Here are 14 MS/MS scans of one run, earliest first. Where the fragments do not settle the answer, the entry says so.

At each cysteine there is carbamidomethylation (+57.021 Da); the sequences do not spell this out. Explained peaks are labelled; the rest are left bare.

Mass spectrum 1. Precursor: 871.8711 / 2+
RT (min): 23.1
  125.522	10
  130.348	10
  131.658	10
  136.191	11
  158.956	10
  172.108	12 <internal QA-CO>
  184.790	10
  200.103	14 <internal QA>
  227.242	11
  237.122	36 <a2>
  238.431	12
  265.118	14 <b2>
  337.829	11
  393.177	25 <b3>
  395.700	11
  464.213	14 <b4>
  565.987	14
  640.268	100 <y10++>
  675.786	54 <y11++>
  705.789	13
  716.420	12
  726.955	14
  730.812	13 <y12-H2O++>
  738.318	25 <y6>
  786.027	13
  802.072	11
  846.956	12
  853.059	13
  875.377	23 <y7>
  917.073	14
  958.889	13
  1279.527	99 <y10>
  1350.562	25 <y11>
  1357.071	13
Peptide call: TYQAPFCHSTQCSR
Match probability: 90%
Other possibilities: none close
PTMs: only the fixed ones | Molecular formula: C72H107N23O24S2 | Theoretical neutral mass: 1741.7301 Da | Cleavages seen: 5 of 13

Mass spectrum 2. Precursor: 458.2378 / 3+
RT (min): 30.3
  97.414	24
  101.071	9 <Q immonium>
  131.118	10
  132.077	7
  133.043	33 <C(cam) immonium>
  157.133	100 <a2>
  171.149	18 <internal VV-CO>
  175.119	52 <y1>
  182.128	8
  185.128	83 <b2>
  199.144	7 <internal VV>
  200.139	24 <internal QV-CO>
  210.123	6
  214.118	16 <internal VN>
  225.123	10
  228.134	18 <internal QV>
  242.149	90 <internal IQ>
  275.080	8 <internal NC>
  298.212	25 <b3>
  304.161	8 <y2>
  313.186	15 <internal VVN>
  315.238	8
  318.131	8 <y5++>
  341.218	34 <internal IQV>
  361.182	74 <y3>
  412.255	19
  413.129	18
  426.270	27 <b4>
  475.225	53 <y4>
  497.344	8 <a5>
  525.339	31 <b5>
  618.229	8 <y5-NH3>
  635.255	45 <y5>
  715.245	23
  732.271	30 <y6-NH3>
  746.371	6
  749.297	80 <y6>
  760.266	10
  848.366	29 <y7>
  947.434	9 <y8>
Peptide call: ALIQVVNCNGER
Match probability: 99%
Other possibilities: none close
PTMs: only the fixed ones | Molecular formula: C56H97N19O19S | Theoretical neutral mass: 1371.6929 Da | Cleavages seen: 10 of 11 | Species: Glycine max

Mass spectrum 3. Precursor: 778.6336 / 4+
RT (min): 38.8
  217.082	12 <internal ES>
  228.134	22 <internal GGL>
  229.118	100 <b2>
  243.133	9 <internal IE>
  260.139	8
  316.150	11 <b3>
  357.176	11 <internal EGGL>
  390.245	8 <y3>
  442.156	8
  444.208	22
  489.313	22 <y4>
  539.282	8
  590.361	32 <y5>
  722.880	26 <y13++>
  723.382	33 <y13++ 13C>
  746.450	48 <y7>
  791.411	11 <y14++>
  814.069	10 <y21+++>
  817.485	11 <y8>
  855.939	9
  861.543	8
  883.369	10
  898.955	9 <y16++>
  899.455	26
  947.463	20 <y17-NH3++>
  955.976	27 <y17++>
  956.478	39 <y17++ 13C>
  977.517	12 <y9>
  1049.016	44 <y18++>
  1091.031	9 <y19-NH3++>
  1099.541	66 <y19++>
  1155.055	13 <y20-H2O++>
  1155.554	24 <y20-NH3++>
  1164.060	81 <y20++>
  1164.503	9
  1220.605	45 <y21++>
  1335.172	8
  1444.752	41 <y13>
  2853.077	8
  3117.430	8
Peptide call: VESEGGLIETWNSQHPELQCAGVTVSKR
Match probability: 99%
Other possibilities: none close
PTMs: only the fixed ones | Molecular formula: C132H211N39O46S | Theoretical neutral mass: 3110.5091 Da | Cleavages seen: 16 of 27

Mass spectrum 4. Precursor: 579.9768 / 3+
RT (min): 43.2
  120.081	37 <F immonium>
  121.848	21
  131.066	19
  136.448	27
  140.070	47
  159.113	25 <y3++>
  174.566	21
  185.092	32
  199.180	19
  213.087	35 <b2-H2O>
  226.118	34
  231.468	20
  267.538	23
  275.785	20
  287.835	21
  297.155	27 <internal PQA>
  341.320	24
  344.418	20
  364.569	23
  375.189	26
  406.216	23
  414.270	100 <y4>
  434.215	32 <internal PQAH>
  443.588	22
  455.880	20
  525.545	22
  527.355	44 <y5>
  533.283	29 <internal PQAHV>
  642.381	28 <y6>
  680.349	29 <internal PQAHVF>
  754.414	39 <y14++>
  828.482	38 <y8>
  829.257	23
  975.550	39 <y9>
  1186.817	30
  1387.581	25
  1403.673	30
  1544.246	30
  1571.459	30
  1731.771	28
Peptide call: ETPQAHVFSVDLPGLK
Match probability: 90%
Other possibilities: none close
PTMs: none | Molecular formula: C79H124N20O24 | Theoretical neutral mass: 1736.9097 Da | Cleavages seen: 7 of 15 | Species: Glycine max

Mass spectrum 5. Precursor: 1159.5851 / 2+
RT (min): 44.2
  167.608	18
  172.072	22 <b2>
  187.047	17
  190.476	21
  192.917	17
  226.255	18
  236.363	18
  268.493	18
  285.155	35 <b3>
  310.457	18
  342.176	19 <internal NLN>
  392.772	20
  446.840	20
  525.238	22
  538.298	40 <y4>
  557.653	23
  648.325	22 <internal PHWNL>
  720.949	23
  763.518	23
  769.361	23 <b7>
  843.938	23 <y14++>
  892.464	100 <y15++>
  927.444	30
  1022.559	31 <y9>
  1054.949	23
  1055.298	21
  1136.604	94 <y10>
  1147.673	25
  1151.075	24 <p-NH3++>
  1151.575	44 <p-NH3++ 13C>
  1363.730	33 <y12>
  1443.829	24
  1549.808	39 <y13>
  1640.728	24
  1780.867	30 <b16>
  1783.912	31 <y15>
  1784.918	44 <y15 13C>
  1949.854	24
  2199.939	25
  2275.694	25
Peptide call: NGIYSPHWNLNANSVIYVTR
Match probability: 90%
Other possibilities: none close
PTMs: none | Molecular formula: C105H156N30O30 | Theoretical neutral mass: 2317.1604 Da | Cleavages seen: 9 of 19

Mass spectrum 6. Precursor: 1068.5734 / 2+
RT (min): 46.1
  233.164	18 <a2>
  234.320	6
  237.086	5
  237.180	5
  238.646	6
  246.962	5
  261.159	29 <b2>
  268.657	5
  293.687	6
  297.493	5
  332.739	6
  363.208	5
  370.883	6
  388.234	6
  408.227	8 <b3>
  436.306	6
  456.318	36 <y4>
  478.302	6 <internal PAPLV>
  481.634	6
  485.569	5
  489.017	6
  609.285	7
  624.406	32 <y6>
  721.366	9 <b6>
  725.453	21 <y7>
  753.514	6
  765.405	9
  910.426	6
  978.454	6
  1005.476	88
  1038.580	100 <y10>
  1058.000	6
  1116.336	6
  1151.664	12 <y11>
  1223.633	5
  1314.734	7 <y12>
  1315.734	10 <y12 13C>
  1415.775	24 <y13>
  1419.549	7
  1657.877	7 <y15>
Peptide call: IFFANQTYLPSETPAPLVK
Match probability: 99%
Other possibilities: none close
PTMs: none | Molecular formula: C102H154N22O28 | Theoretical neutral mass: 2135.1303 Da | Cleavages seen: 10 of 18

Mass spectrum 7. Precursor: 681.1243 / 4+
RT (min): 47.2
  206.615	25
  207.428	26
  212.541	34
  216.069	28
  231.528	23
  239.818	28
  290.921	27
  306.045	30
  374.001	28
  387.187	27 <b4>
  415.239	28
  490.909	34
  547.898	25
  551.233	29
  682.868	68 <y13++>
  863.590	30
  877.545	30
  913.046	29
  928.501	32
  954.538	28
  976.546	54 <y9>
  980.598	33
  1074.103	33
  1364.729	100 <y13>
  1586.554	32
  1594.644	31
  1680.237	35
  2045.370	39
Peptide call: ISADLKPGMVFVVPPGHPFVTIASNK
Match probability: 60%
Other possibilities: other (confidence 40%)

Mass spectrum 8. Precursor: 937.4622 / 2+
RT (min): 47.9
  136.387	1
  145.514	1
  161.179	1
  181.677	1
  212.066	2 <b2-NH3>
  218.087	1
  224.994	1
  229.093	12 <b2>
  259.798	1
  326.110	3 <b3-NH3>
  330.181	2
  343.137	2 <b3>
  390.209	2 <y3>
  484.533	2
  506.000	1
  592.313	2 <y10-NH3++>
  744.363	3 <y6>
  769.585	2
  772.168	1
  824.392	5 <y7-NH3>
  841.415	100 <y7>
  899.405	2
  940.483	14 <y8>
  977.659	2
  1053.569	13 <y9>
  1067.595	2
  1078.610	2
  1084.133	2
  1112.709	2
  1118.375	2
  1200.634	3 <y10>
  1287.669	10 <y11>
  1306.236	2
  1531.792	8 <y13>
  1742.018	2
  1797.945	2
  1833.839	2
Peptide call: NNNPFSFLVPPQESQR
Match probability: 99%
Other possibilities: none close
PTMs: none | Molecular formula: C83H124N24O26 | Theoretical neutral mass: 1872.9119 Da | Cleavages seen: 9 of 15 | Species: Glycine max

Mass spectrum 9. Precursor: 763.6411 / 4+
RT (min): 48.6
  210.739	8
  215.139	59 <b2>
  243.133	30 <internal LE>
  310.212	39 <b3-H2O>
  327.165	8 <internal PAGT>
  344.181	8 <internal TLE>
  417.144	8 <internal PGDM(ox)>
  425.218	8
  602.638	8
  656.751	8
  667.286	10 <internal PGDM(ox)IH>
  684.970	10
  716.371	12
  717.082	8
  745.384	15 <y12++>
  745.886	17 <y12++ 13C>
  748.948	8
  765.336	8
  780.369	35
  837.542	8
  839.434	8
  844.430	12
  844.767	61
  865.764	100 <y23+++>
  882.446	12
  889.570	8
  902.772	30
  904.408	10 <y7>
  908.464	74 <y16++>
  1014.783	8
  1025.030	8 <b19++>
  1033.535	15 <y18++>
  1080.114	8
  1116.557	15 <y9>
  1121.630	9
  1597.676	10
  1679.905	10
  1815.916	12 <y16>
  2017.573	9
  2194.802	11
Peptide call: ITLEPGDM(ox)IHIPAGTPLYIVNRDENEK
Match probability: 85%
Other possibilities: other (confidence 15%)
PTMs: oxidation on M8 | Molecular formula: C134H215N35O44S | Theoretical neutral mass: 3050.5383 Da | Cleavages seen: 8 of 26

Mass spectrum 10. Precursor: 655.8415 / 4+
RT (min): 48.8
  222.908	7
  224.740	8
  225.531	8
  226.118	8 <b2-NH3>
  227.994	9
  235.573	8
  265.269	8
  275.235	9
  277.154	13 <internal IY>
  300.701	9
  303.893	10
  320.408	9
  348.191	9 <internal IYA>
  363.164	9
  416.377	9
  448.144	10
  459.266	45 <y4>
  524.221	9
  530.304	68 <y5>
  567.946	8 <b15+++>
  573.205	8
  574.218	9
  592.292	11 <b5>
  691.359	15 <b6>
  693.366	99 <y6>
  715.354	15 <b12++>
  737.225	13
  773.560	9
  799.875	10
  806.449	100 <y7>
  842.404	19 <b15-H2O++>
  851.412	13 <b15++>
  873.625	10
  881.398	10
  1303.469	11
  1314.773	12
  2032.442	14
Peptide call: KNAMFVPHYNLNANSIIYALNGR
Match probability: 90%
Other possibilities: none close
PTMs: none | Molecular formula: C118H182N34O32S | Theoretical neutral mass: 2619.3380 Da | Cleavages seen: 8 of 22

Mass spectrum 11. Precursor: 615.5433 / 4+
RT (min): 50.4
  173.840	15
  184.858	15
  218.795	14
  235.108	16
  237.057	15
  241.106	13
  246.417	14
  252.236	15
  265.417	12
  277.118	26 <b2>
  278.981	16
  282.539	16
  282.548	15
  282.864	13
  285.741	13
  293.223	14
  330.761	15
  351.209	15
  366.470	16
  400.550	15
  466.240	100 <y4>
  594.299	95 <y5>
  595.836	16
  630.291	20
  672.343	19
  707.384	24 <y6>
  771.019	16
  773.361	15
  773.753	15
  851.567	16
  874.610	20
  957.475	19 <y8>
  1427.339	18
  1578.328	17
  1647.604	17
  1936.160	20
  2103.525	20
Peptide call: FESFFLSSTEAQQSYLQGFSR
Match probability: 90%
Other possibilities: none close
PTMs: none | Molecular formula: C112H159N27O36 | Theoretical neutral mass: 2458.1441 Da | Cleavages seen: 5 of 20

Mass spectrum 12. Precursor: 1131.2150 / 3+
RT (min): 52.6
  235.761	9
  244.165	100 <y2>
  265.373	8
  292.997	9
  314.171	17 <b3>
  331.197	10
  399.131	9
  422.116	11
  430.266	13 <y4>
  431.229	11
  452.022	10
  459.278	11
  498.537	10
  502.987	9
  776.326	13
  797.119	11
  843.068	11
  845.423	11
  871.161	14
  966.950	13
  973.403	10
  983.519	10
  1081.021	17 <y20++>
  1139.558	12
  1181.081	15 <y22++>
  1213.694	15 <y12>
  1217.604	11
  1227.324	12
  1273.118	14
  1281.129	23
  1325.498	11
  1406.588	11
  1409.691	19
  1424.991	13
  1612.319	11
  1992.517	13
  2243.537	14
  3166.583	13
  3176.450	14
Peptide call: AIECTGSIQASISAFECTHDGWGTAVLVSVPK
Match probability: 60%
Other possibilities: other (confidence 40%)

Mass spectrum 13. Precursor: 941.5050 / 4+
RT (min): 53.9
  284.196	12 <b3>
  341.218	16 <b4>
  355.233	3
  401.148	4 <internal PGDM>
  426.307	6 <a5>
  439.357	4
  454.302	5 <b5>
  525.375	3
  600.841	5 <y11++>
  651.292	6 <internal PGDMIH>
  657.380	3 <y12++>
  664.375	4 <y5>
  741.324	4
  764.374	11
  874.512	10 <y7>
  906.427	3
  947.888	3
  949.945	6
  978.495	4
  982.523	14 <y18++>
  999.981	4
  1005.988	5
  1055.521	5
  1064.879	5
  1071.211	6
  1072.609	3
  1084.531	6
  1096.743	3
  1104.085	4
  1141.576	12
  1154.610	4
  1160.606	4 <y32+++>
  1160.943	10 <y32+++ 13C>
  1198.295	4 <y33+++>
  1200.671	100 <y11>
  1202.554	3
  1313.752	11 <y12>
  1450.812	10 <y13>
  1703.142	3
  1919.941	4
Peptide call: AVLGLVSESETEKITLEPGDMIHIPAGTPLYIVNR
Match probability: 90%
Other possibilities: none close
PTMs: none | Molecular formula: C168H276N42O53S | Theoretical neutral mass: 3761.9914 Da | Cleavages seen: 10 of 34

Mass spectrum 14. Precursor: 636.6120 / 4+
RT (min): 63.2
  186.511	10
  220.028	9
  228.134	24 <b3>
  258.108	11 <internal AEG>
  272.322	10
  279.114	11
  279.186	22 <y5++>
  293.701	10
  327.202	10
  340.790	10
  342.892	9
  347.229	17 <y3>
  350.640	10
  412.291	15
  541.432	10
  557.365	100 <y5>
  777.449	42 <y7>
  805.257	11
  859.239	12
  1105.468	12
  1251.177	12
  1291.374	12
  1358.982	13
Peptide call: GIGLVFTSPLHALFIAEGYPLSIK
Match probability: 60%
Other possibilities: other (confidence 40%)

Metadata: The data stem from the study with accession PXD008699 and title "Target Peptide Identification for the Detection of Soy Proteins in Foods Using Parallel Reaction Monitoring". Species sampled: Glycine max. Soy ingredients extracted in 50 mM Tris-HCl pH 8.6 with 6 M urea, 20 mM DTT, 1% PVPP; in-solution trypsin digestion, C18 spin column cleanup; LC-MS/MS top 10 data-dependent acquisition on Q Exactive Plus Orbitrap. Sample details: material: seed (soy ingredient); extract: Tris-HCl urea DTT PVPP buffer, tryptic digest. The protease used was trypsin. Frag. method: HCD.